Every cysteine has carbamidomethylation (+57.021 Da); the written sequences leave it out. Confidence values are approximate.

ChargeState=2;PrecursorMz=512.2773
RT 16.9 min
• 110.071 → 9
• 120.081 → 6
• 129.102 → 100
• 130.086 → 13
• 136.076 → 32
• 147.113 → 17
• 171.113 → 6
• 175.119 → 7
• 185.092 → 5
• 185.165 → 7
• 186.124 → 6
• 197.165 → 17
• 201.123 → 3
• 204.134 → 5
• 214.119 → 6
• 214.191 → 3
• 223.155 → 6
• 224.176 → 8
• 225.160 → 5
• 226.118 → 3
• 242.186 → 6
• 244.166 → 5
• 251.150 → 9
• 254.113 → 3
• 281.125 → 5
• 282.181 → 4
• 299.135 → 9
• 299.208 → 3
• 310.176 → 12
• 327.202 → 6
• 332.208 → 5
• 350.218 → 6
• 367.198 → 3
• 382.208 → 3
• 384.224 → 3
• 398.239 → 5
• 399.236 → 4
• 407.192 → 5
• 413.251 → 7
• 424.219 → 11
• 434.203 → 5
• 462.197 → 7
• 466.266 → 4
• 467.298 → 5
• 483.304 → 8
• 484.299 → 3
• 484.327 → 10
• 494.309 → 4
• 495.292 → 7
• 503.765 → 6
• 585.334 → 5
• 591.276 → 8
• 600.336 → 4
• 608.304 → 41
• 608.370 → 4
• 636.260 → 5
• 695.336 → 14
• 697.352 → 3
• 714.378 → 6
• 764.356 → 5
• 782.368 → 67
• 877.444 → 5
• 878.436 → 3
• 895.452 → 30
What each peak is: y1+ at 147.11, y2+ at 310.18, y3+ at 424.22, y5+ at 608.30, y6+ at 695.34, y7+ at 782.37, y8+ at 895.45, b2+ at 242.19, b6+ at 600.34, b7+ at 714.38, b8+ at 877.44, y1-H2O+ at 129.10, y1-NH3+ at 130.09, y3-NH3+ at 407.19, y5-NH3+ at 591.28, y7-H2O+ at 764.36, b2-H2O+ at 224.18, b2-NH3+ at 225.16, b4-H2O+ at 398.24, b5-H2O+ at 495.29, b7-NH3+ at 697.35, a2+ at 214.19, parent-NH3++ at 503.77, int(SP) at 185.09, int(LS) at 201.12, int(PSN-H2O) at 281.13, int(PSN) at 299.14, int(PSNY) at 462.20, imm. Y at 136.08
ID: KLSSPSNYK
Confidence: almost certain
Modifications: none | Formula: C45H74N12O15 | Bonds covered: 7 of 8 | Protein match: Interferon-induced protein with tetratricopeptide repeats 5 (IFIT5, Q13325) | Protein positions: 126-134 | Species: Homo sapiens | Observed mass: 1022.540 Da | Residues whose order the peaks leave open: P5-S6

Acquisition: The sample is from Homo sapiens. The proteins had been digested by trypsin. Note that fragmentation was by HCD.